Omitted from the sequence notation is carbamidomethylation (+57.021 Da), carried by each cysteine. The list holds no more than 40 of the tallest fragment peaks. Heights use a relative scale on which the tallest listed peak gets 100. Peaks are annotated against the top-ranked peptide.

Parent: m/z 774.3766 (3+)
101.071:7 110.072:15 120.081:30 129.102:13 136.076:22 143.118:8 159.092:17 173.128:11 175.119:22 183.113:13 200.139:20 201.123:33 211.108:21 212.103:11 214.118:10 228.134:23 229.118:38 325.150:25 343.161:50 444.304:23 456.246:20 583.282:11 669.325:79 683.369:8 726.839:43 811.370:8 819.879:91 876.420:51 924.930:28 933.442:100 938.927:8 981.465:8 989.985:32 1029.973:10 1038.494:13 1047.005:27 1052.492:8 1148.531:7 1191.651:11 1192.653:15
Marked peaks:
m/z 101.07: immonium Q
m/z 136.08: immonium Y
m/z 159.09: immonium W
m/z 175.12: y1+
m/z 200.14: internal NL-CO
m/z 201.12: a2+
m/z 211.11: b2-H2O+
m/z 214.12: internal VN
m/z 228.13: internal NL
m/z 229.12: b2+
m/z 325.15: b3-H2O+
m/z 343.16: b3+
m/z 444.30: y3+
m/z 456.25: b4+
m/z 583.28: y9++
m/z 669.33: y11++
m/z 683.37: b6+
m/z 726.84: y12++
m/z 811.37: y13-NH3++
m/z 819.88: y13++
m/z 876.42: y14++
m/z 924.93: y15-NH3++
m/z 933.44: y15++
m/z 981.47: y16-NH3++
m/z 989.99: y16++
m/z 1038.49: y17-NH3++
m/z 1047.01: y17++
m/z 1148.53: y9-NH3+
Leading candidate: [Formyl]-TVNLNLWDTAGQEEYDRLR
Certainty: good
Precursor mass error: -0.2 ppm | Share of listed intensity explained: 85% | Bond coverage: 10 of 18 | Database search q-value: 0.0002 | Protein match: Rho-related GTP-binding protein RhoG (Rhog, P84096) | Position in protein: 50-68 | Species: Mus musculus | Precursor neutral mass: 2320.108 Da | Stretches of unproven order: T1-V2, T9-A10, G11-D16, R17-L18

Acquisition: The sample material stems from Mus musculus. The sample: genotype: wild type; material: spleen; extract: integral membrane fraction (carbonate-extracted); time: adult. Enzyme used for proteolysis: trypsin.